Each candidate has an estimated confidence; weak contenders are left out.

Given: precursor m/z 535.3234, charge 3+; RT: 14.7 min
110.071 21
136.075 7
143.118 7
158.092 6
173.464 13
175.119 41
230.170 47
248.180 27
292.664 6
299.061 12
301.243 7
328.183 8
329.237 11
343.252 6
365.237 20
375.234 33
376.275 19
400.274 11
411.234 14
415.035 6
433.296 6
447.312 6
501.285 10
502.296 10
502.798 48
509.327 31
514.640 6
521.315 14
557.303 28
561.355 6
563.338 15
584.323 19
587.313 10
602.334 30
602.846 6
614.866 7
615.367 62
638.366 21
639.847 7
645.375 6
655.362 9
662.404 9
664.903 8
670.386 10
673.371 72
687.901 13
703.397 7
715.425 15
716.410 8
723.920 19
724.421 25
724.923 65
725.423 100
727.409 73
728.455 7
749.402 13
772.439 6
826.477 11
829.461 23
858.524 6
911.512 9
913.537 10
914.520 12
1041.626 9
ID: [+229.1629]-VAYPK[+229.1629]PDVTR (99%)
Molecular formula: C68[13C]8H124N16[15N]2O19; Monoisotopic mass: 1602.9499 Da; Precursor mass error: -1.0 ppm; Bond coverage: 7 of 9; Precursor neutral mass: 1602.948 Da
Identified fragments: b7++ at 615.367; whole tag at 230.170; y1 at 175.119; y3 at 375.234; b5++ at 509.327; y9++ at 638.366; b3 at 563.338; b9++ at 715.425; y7++ at 521.315; b1 at 329.237; b2 at 400.274; y5 at 587.313; y7 at 1041.626; b8++ at 664.903; imm Y at 136.075; a1 at 301.243; y8++ at 602.846; y1-NH3 at 158.092

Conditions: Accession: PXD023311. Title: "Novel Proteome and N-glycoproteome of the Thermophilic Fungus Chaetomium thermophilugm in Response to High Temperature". Source organism: Thermochaetoides thermophila. Conditions of this sample: strain: CGMCC 3.17990; material: mycelium; medium: CCM medium; time: 3 days growth; temperature: 30, 50 and 55 °C mixed in one TMT set; fraction: 1. The digest was prepared with trypsin. The fragmentation method was HCD, and the measurements were made on Q Exactive Plus.